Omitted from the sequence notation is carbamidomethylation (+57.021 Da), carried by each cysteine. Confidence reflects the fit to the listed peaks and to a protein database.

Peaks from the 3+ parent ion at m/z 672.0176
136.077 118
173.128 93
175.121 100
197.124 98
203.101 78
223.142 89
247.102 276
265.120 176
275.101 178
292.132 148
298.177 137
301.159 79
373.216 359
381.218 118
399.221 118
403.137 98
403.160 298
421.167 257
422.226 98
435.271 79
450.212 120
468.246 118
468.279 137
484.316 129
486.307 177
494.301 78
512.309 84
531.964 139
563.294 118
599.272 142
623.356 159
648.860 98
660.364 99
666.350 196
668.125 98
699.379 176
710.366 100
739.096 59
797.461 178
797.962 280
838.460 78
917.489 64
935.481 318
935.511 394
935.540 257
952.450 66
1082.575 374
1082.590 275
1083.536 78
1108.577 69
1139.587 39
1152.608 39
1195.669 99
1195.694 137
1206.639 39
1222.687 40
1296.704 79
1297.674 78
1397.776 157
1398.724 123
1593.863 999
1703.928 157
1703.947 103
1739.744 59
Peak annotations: y14 at 1593.863; y8 at 935.511; y9 at 1082.575; y3 at 373.216; b3-H2O at 403.160; b3 at 421.167; precursor-NH3+++ at 666.350; b2-H2O at 275.101; y4 at 486.307; a2 at 265.120; y12++ at 699.379; y5 at 623.356; y12 at 1397.776; y15-H2O at 1703.928; internal-YQ at 292.132; b5-H2O at 599.272; y14+++ at 531.964; internal-PVT at 298.177; internal-PSQH at 450.212; imm. Y at 136.077; internal-PSQHI at 563.294; y1 at 175.121; y10 at 1195.669; y11++ at 648.860; internal-PVTTL at 512.309; y11 at 1296.704; internal-TT at 203.101; y7 at 838.460; y8-H2O at 917.489
Leading candidate: EYQPVTTLFPSQHIPTR
Estimated confidence: confident, 99%
Monoisotopic mass: 2013.0320 Da; Precursor mass error: -0.5 ppm; Backbone bonds with an ion: 11 of 16; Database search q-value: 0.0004; Residues the ladder does not order: E1-Q3, P4-V5, S11-Q12, P15-T16

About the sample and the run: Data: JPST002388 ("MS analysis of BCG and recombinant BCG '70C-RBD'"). The proteins had been digested by trypsin. Spectrometer: TripleTOF 5600.